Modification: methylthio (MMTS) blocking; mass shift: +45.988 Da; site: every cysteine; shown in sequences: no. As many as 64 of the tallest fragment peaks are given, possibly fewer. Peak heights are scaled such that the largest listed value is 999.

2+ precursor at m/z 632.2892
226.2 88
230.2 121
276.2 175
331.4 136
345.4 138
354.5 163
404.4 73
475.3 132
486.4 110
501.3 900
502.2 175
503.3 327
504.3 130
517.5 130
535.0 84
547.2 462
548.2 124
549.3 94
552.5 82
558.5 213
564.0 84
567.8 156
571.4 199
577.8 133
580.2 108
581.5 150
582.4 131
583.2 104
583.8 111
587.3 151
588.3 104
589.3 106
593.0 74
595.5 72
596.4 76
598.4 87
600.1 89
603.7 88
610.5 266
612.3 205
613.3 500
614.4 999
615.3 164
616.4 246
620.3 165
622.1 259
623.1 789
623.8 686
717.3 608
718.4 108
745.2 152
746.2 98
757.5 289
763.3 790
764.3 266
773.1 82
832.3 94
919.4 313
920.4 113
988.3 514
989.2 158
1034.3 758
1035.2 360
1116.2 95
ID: TKDSDSEPQKE
How sure: 0.99
Mods: none; Elemental formula: C50H82N14O24; Matched intensity: 47%; Cleavages seen: 6 of 10; From protein: Large ribosomal subunit protein mL64 (BEMITA_LOCUS9663, A0A9P0AEH2); Position in protein: 273-283
Assigned peaks:
276.2 y2
501.3 y4
717.3 y6
832.3 y7
919.4 y8
1034.3 y9
230.2 b2
547.2 b5
763.3 b7
988.3 b9
612.3 y5-H2O
623.1 p-H2O²⁺
502.2 y4+i
548.2 b5+i
718.4 y6+i
764.3 b7+i
920.4 y8+i
989.2 b9+i
1035.2 y9+i

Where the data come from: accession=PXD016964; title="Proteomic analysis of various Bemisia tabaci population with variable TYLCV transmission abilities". Source organism: Bemisia tabaci. Whole-body proteomes of nine laboratory-reared whitefly populations from two cryptic species (MEAM1 and MED) differing in their ability to transmit Tomato yellow leaf curl virus were compared. The aim was to find insect and bacterial symbiont proteins associated with efficient virus transmission, with three biological and three technical replicates per population. Experimental condition: material: whole adult insects; medium: cotton seedlings. Cleaved with trypsin. Instrument used: LTQ Orbitrap Velos. Expect fragment mass errors of up to 0.5 m/z.